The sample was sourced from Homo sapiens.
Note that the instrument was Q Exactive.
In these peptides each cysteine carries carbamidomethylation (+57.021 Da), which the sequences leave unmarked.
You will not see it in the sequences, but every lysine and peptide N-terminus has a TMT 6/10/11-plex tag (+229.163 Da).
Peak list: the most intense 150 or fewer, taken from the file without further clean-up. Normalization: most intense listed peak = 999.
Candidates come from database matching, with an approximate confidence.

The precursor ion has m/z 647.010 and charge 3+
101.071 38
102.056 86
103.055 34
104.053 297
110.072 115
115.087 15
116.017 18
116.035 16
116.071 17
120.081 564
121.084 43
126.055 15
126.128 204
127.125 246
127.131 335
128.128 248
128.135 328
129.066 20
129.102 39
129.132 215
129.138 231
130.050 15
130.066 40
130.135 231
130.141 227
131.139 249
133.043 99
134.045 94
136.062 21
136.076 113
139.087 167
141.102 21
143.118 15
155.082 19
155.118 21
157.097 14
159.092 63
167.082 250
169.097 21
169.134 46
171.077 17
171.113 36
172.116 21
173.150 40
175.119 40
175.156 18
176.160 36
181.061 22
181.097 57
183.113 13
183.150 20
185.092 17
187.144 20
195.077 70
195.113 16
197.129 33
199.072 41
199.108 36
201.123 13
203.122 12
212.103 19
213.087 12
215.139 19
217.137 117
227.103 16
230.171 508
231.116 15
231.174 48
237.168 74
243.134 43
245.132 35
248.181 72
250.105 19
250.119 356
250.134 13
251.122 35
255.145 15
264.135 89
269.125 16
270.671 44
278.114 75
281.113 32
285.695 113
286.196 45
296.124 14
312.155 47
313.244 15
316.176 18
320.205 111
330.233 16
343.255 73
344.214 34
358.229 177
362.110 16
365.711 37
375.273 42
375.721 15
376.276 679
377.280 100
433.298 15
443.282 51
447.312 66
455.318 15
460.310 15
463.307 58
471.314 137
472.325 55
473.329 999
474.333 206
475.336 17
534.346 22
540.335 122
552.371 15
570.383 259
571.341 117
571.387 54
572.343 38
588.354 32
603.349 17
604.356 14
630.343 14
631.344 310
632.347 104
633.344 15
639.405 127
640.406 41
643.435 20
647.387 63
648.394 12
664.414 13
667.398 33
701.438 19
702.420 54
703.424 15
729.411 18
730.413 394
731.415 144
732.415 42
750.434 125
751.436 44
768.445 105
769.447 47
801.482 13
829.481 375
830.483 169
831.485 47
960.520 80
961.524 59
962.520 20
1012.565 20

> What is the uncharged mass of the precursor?
By the relation M = (m/z − 1.00728) × 3, M is 1938.008 Da.

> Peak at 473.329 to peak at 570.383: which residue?
The match is proline (P): gap 97.054, residue mass 97.053.

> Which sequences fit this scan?
#1 QICVVMLES(ph)PPK [very high]

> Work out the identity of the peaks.
y1 (376.28) | y2 (473.33) | y2^2 (237.17) | y3 (570.38) | y3^2 (285.70) | b1 (358.23) | b2 (471.31) | b3 (631.34) | b4 (730.41) | b5 (829.48) | b6 (960.52) | y2-H2O (455.32) | y3-H2O (552.37) | y4-H3PO4 (639.41) | y4-H3PO4^2 (320.21) | y5-H3PO4 (768.45) | y7-H3PO4 (1012.57) | a1 (330.23) | a3 (603.35) | a4 (702.42) | a5 (801.48) | internal-PP (195.11) | internal-VM-CO (203.12) | internal-LE-CO (215.14) | internal-ML-CO (217.14) | internal-VM (231.12) | internal-LE (243.13) | internal-ML (245.13) | internal-S(ph)PP (362.11) | imm Q (101.07) | imm E (102.06) | imm M (104.05) | imm C(cam) (133.04) | cleaved tag (230.17) | reporter ion (126.13) | reporter ion (127.13) | reporter ion (127.13) | reporter ion (128.13) | reporter ion (128.14) | reporter ion (129.13) | reporter ion (129.14) | reporter ion (130.14) | reporter ion (130.14) | reporter ion (131.14) | cleaved tag M+1 (231.17) | y3^2 M+1 (286.20) | y1 M+1 (377.28) | b2 M+1 (472.33) | y2 M+1 (474.33) | y2 M+2 (475.34) | y3 M+1 (571.39) | b3 M+1 (632.35) | b3 M+2 (633.34) | y4-H3PO4 M+1 (640.41) | a4 M+1 (703.42) | b4 M+1 (731.42) | b4 M+2 (732.42) | y5-H3PO4 M+1 (769.45) | b5 M+1 (830.48) | b5 M+2 (831.49) | b6 M+1 (961.52) | b6 M+2 (962.52)